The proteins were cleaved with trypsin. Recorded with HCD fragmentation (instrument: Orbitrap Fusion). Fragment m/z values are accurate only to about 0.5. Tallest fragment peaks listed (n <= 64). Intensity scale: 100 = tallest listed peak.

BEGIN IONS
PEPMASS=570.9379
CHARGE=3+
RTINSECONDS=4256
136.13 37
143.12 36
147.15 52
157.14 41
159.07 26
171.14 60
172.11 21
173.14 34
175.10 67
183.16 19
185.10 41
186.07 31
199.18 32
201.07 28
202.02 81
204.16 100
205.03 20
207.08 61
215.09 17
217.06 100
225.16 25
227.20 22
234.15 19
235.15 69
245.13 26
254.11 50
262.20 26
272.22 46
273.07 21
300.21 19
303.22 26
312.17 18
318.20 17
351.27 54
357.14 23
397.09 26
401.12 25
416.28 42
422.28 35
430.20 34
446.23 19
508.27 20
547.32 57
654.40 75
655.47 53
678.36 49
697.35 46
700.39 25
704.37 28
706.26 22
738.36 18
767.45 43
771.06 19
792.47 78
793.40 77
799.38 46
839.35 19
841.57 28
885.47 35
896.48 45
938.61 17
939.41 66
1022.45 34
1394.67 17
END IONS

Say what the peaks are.
147.15: y1 +K, 204.16: y2 +G, 351.27: y3 +F, 422.28: y4 +A, 700.39: y6 +MF, 885.47: y8 +NA, 1022.45: y9 +H, 697.35: y13^2, 771.06: y14^2 +M(ox), 799.38: y15^2 +G, 171.14: b2 +LG, 318.20: b3 +M(ox), 300.21: b3-H2O, 143.12: a2

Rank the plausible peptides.
1. LGM(ox)SGQVHNAMFAFGK 0.99

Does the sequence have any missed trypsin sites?
There are none.

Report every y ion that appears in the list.
y1, y2, y3, y4, y6, y8, y9, y13, y14 and y15.

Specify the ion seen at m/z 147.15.
m/z 147.15 is assigned as y1, that is, the last residue (K), charge 1+.